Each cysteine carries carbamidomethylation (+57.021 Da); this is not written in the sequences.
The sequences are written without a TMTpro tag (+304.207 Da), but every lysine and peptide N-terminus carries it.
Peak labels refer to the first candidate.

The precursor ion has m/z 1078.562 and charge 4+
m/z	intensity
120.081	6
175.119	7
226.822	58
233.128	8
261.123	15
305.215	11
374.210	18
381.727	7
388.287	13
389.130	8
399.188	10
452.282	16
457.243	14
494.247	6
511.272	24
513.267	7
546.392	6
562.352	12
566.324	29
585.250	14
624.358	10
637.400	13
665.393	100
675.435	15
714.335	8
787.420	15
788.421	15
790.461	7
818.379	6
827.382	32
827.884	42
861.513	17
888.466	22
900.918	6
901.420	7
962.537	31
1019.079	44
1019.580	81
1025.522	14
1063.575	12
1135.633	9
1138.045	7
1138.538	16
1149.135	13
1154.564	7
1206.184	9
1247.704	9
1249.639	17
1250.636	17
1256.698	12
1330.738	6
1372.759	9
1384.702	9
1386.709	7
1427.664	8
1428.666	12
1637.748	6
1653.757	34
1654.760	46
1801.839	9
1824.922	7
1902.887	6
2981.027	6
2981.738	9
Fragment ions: {"175.119": "y1", "374.210": "y3", "511.272": "y4", "624.358": "y5", "787.420": "y6", "888.466": "y7", "1025.522": "y8", "513.267": "y8++", "1154.564": "y9", "1427.664": "y12", "714.335": "y12++", "1653.757": "y14", "827.382": "y14++", "900.918": "y15++", "1138.045": "y19++", "452.282": "b1", "566.324": "b2", "665.393": "b3", "861.513": "b5", "1063.575": "b7", "1249.639": "b9", "962.537": "b12++", "1019.079": "b13++", "1149.135": "b15++", "494.247": "y4-NH3", "818.379": "y14-H2O++", "637.400": "a3", "233.128": "int(PY-CO)", "261.123": "int(PY)", "389.130": "int(SDAD)", "399.188": "int(PVSD)", "546.392": "int(KL)", "562.352": "int(EK)", "585.250": "int(PVSDAD)", "675.435": "int(IEK)", "790.461": "int(DIEK)", "120.081": "imm F", "305.215": "cleaved tag", "827.884": "y14++ iso1", "901.420": "y15++ iso1", "1019.580": "b13++ iso1", "1138.538": "y19++ iso1", "1250.636": "b9 iso1", "1428.666": "y12 iso1", "1654.760": "y14 iso1"}
Best match: FNVPVSDADIEKLPYITFPEGSEEHTYLHAQR
Match confidence: firm
Modified residues: only the fixed ones | Formula: C184[13C]14H298N44[15N]4O59 | Theoretical neutral mass: 4310.2145 Da | Explained intensity: 79% | Bond coverage: 20 of 31 | Residues whose order the peaks leave open: P4-V5, S6-D7, A8-D9, I10-K12, P14-Y15, I16-T17, P19-E20, G21-E23, A30-Q31

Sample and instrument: Cleaved with trypsin. These spectra were measured on Orbitrap Fusion Lumos.